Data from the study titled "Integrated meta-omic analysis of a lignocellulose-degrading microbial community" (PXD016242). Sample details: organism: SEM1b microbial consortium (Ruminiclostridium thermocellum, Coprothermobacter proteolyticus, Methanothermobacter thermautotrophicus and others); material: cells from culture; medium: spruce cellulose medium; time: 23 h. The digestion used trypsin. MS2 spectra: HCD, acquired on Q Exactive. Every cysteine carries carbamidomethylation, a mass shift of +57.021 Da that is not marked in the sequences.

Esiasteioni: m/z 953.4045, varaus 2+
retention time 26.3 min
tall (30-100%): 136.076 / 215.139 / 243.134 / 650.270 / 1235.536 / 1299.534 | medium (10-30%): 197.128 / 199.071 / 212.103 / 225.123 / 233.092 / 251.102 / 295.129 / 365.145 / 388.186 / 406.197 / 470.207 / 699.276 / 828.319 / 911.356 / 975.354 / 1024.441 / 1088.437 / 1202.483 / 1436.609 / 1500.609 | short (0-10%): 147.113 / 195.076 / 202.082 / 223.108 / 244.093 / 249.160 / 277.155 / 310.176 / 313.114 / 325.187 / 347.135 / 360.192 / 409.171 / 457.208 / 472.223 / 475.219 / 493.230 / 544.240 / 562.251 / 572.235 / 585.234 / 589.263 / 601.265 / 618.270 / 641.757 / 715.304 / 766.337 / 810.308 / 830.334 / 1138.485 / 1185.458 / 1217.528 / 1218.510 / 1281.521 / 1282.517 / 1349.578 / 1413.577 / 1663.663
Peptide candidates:
#1 ELYSNPNLM(+15.99)ENDCYK, probability 99%
PTMs: oxidation on M9; Precursor error: +1.2 ppm; Explained intensity: 89%; Backbone bonds with an ion: 13 of 14; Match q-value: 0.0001; Protein: Glucose-6-phosphate isomerase (pgi, A3DBX9); Residues: 238-252; Order taken from the database: E1-L2
What each peak is: [(136.076, "imm Y"), (147.113, "y1"), (202.082, "SN internal"), (212.103, "NP internal"), (215.139, "a2"), (223.108, "YS-CO internal"), (225.123, "b2-H2O"), (233.092, "YS-H2O internal"), (243.134, "b2"), (244.093, "EN internal"), (249.160, "LY-CO internal"), (251.102, "YS internal"), (277.155, "LY internal"), (310.176, "y2"), (325.187, "PNL internal"), (347.135, "YSN-H2O internal"), (365.145, "YSN internal"), (388.186, "b3-H2O"), (406.197, "b3"), (470.207, "y3"), (472.223, "PNLM(+15.99) internal"), (475.219, "b4-H2O"), (493.230, "b4"), (585.234, "y4"), (589.263, "b5-H2O"), (601.265, "PNLM(+15.99)E internal"), (618.270, "y10-CH4SO++"), (641.757, "y10-NH3++"), (650.270, "y10++"), (699.276, "y5"), (715.304, "PNLM(+15.99)EN internal"), (810.308, "y6-H2O"), (828.319, "y6"), (911.356, "y7-CH4SO"), (975.354, "y7"), (1024.441, "y8-CH4SO"), (1088.437, "y8"), (1138.485, "y9-CH4SO"), (1185.458, "y9-NH3"), (1202.483, "y9"), (1235.536, "y10-CH4SO"), (1281.521, "y10-H2O"), (1282.517, "y10-NH3"), (1299.534, "y10"), (1349.578, "y11-CH4SO"), (1413.577, "y11"), (1436.609, "b12"), (1500.609, "y12"), (1663.663, "y13")]